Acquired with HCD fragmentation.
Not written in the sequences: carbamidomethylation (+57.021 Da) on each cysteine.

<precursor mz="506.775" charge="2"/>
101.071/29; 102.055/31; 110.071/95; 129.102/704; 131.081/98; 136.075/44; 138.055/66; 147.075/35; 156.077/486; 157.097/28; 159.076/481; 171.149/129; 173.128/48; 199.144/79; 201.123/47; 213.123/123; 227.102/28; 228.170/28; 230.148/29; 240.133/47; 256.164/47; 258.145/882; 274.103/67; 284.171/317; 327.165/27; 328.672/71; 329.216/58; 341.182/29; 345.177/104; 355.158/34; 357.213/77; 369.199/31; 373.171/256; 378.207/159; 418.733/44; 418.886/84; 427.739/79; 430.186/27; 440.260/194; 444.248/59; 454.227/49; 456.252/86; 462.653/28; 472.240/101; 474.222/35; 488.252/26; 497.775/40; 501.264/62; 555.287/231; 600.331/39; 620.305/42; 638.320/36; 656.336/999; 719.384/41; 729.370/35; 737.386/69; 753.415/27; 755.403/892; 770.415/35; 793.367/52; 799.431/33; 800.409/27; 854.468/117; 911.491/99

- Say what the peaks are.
  y6 at 656.336, y7 at 755.403, b3 at 258.145, int. GV-CO at 129.102, y1 at 156.077, b2 at 159.076, y2 at 284.171, int. VTDG at 373.171, y5 at 555.287, y4 at 440.260, y7(2+) at 378.207, int. VV-CO at 171.149, y8 at 854.468, y9 at 911.491, a2 at 131.081, imm(H) at 110.071, y9(2+) at 456.252, y8(2+) at 427.739, int. VV at 199.144, b4 at 357.213, y6(2+) at 328.672, y7-H2O at 737.386, int. TDG at 274.103, a4 at 329.216, int. VT-CO at 173.128, int. GVV at 256.164, int. VT at 201.123, b3-H2O at 240.133, y8-H2O(2+) at 418.733, y6-H2O at 638.320, b8 at 729.370, y7-H2O(2+) at 369.199, a3 at 230.148, int. VK at 228.170, int. GV at 157.097

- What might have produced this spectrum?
  TGVVTDGVKH (prob. 0.99)

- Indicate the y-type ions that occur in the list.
  y1, y2, y4, y5, y6, y7, y8 and y9.

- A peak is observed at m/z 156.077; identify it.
  The peak at m/z 156.077 comes from y1, that is, the last residue (H), charge 1+.